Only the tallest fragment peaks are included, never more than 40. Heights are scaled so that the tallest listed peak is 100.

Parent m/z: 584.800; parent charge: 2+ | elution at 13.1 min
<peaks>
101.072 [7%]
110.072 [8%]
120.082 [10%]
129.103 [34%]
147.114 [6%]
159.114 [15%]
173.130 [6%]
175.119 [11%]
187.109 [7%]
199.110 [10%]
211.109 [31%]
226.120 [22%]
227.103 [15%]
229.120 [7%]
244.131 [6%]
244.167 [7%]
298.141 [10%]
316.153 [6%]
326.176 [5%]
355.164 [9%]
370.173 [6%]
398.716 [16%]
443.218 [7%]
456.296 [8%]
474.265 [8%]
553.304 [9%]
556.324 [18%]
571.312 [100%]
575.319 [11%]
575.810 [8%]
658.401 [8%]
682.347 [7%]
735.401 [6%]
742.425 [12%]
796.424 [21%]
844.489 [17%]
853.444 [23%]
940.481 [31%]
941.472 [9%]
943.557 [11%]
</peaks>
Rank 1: [+42.0106]-SVSGPQPPTEK
Reliability: 99%
Modifications: acetylation on the N-terminus
Elemental formula: C50H81N13O19
Calculated monoisotopic mass: 1167.5772 Da
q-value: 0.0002
Neutral mass: 1167.585 Da
Order not shown by the fragments: S1-V2, P5-Q6, P8-E10
Peak annotations: y(5) = 571.312, y(1)-H2O = 129.103, y(9) = 940.481, b(2)-H2O = 211.109, y(8) = 853.444, PQ internal = 226.120, y(7) = 796.424, y(7)^2+ = 398.716, VS-CO internal = 159.114, PT internal = 199.110, b(3)-H2O = 298.141, y(5)-H2O = 553.304, b(4)-H2O = 355.164, y(4) = 474.265, b(2) = 229.120, VS internal = 187.109, y(6)-NH3 = 682.347, immonium Q = 101.072, VSG internal = 244.131, b(3) = 316.153, SGPQ internal = 370.173, y(1) = 147.114

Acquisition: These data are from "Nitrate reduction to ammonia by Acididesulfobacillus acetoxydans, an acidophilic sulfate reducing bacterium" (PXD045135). In terms of species, the sample is from Acididesulfobacillus acetoxydans. Recorded for this sample: strain: DSM 29876; material: cells; medium: anoxic basal medium with glycerol and yeast extract; time: mid-exponential phase; treatment: sulfate as electron acceptor (20 mM sulfate). Proteolytic enzyme: trypsin. The instrument in this experiment was Orbitrap Exploris 480; ions were fragmented by HCD.